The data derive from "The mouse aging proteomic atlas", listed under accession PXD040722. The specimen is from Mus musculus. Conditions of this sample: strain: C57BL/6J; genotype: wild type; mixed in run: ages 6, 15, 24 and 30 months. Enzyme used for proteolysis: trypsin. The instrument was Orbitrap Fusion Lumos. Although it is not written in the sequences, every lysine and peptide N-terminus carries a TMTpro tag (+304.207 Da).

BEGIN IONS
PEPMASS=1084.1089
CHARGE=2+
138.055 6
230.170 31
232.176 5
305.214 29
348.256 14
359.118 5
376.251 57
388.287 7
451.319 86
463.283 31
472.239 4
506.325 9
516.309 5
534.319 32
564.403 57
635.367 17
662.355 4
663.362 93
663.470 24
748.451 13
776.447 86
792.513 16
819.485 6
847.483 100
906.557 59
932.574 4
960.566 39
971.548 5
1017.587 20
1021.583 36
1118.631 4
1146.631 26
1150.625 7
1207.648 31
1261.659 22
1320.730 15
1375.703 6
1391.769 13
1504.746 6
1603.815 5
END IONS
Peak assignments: 305.214: cleaved tag, 348.256: a1, 359.118: int(EN(+0.98)N), 376.251: b1, 451.319: y1, 463.283: b2, 506.325: a3, 516.309: b3-18, 534.319: b3, 564.403: y2, 635.367: a4, 663.362: b4, 663.470: y3, 748.451: a5, 776.447: b5, 792.513: y4, 819.485: a6, 847.483: b6, 906.557: y5, 932.574: a7, 960.566: b7, 1017.587: b8, 1021.583: y6, 1118.631: a9, 1146.631: b9, 1150.625: y7, 1207.648: y8, 1261.659: b10, 1320.730: y9, 1375.703: b11, 1391.769: y10, 1504.746: b12, 1603.815: b13
Top hit: ASAELALGEN(+0.98)NEVLK (0.99)
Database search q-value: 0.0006